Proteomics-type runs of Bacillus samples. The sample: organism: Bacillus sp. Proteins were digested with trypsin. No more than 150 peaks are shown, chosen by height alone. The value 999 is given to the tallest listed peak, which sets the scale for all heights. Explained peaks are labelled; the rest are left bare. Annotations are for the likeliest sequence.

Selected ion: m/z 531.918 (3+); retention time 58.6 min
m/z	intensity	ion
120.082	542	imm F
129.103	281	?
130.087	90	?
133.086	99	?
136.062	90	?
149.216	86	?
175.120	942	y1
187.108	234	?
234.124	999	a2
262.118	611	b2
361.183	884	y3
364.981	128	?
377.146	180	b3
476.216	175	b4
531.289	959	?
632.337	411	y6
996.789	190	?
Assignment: NFDVLDEETGLADR
Match probability: 0.90
Next best: n/a
PTMs: none; Formula: C67H104N18O27; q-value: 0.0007; Order not fixed by the main ion series: N1-F2, L5-E8, T9-L11, A12-D13